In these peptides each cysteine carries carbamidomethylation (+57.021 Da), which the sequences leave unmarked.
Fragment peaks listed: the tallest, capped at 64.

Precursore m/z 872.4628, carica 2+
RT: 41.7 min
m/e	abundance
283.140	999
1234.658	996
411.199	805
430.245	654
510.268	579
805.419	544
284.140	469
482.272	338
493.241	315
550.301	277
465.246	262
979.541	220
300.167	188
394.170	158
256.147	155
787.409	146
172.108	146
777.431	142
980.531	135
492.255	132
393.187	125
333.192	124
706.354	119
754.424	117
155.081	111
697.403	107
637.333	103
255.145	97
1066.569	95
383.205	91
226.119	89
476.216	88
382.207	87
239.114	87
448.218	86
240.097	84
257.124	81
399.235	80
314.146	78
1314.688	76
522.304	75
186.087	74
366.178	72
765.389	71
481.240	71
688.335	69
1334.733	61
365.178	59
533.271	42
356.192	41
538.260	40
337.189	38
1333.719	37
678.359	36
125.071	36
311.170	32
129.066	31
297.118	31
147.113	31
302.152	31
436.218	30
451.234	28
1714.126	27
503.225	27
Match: PGQQVPASPQGPAVPWK
Estimated confidence: 0.99
Not ruled out: n/a
Elemental formula: C80H122N22O22; Error: +0.4 ppm; Backbone bonds with an ion: 11 of 16; Protein: Zinc finger protein 397 (ZNF397, Q8NF99); Protein's organism: Homo sapiens; Neutral mass: 1742.911 Da; Residues the ladder does not order: P1-G2, P6-A7, P9-Q10, P12-V14
Interpreted peaks: b3 283.140 | y12 1234.658 | b4 411.199 | y3 430.245 | b5 510.268 | internal PW 284.140 | a5 482.272 | b5-NH3 493.241 | internal PQGPAV 550.301 | y9 979.541 | b4-NH3 394.170 | b5-H2O 492.255 | b4-H2O 393.187 | y2 333.192 | y7 754.424 | b2 155.081 | y6 697.403 | a3 255.145 | y10 1066.569 | a4 383.205 | internal PQ 226.119 | internal QQ 257.124 | internal GQQ 314.146 | b14 1314.688 | internal GQ 186.087 | b8 765.389 | internal PASPQ 481.240 | internal QQV 356.192 | internal PASPQG 538.260 | y13 1333.719 | b7 678.359 | y1 147.113

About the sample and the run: The sample material stems from Homo sapiens. Fragmentation used: HCD.